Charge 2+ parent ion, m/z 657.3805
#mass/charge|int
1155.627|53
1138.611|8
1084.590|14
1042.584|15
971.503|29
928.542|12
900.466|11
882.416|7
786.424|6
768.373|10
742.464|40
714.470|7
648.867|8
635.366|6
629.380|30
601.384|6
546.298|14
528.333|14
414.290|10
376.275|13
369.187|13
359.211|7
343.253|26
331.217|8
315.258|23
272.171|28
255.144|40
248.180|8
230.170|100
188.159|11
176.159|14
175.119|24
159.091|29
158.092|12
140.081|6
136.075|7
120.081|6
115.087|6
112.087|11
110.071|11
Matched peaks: imm. F 120.081, tag ion 230.170, b1 331.217, y1 376.275, precursor-NH3++ 648.867
Peptide candidates:
* [+229.1629]-TMITFDK[+229.1629] - 0.55
* other - 0.45
Observed mass: 1312.746 Da

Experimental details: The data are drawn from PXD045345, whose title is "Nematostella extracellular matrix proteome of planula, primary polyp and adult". The analysed material came from Nematostella vectensis. Experimental condition: material: decellularized mesoglea (extracellular matrix). The protease here was trypsin. Acquired on Q Exactive.